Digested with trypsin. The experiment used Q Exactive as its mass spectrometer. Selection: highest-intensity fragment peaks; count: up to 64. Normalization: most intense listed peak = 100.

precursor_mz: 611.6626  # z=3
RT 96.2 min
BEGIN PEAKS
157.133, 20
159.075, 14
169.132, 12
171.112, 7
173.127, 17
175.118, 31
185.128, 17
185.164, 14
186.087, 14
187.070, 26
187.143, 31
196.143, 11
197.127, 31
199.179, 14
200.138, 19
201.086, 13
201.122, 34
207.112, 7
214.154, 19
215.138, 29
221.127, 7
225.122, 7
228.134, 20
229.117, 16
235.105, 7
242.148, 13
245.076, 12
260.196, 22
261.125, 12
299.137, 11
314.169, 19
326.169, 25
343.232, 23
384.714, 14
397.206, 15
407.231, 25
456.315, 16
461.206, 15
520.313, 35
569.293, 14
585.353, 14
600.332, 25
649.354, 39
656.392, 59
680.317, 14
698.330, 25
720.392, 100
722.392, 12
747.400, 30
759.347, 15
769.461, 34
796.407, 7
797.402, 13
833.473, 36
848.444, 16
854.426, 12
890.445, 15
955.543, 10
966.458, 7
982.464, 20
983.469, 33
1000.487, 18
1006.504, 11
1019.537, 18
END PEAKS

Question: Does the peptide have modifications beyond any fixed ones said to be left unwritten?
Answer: Modified: yes (oxidation on M14).

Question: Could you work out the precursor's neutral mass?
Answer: Taking the proton mass 1.00728 off the m/z and then multiplying by 3 gives 1831.966 Da.

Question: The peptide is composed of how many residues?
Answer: Number of residues: 16.

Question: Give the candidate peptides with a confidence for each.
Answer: QLTKDEVGEIAEIM(+15.99)LK, near certain

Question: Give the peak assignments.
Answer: 720.392 is y6, 656.392 is y6-CH4SO, 649.354 is y5, 833.473 is y7, 520.313 is y4, 983.469 is b9-NH3, 407.231 is y3, 698.330 is b6-NH3, 326.169 is b3-NH3, 343.232 is y3-CH4SO, 260.196 is y2, 214.154 is a2, 314.169 is internal-EIA, 1000.487 is b9, 1019.537 is y9, 456.315 is y4-CH4SO, 461.206 is internal-AEIM(+15.99), 585.353 is y5-CH4SO, 569.293 is b5-NH3, 797.402 is b7-NH3, 242.148 is b2, 854.426 is b8-NH3, 955.543 is y9-CH4SO, 225.122 is b2-NH3, 796.407 is y14++